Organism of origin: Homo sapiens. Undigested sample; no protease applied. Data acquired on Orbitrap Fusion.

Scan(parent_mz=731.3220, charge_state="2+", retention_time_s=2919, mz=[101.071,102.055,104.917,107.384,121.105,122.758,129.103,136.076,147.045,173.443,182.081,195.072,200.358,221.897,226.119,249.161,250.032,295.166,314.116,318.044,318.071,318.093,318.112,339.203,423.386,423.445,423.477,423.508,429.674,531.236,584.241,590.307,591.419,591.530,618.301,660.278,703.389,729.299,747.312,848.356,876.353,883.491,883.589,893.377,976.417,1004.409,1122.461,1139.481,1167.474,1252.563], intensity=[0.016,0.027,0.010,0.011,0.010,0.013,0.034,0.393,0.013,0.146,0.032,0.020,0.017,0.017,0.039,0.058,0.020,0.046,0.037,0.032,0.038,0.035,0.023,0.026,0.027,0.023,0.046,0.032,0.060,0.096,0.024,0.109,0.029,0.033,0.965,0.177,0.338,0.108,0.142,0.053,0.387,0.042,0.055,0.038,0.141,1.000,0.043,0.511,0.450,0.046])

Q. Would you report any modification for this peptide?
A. No modifications to list.

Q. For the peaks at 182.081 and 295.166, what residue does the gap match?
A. The observed gap, 113.085, agrees with the residue mass of leucine or isoleucine (L/I), 113.084.

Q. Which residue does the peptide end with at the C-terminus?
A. That is tyrosine (Y).

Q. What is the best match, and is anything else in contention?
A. RQMDESEQYLY, confident, 99%

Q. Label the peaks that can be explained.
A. y1 at 182.081; y2 at 295.166; b4 at 531.236; b5 at 660.278; b6 at 747.312; b7 at 876.353; b8 at 1004.409; b9 at 1167.474; b9^2 at 584.241; b6-H2O at 729.299; b7-H2O^2 at 429.674; a7 at 848.356; a8 at 976.417; a9 at 1139.481; immonium Q at 101.071; immonium E at 102.055; immonium Y at 136.076

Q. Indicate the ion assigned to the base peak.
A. The signal at m/z 1004.409 corresponds to b8, namely the first 8 residues (RQMDESEQ), charge 1+.

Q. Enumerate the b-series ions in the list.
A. b4, b5, b6, b7, b8 and b9.

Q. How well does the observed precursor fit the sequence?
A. The m/z should be 731.3194 in theory, so the error is +3.6 ppm.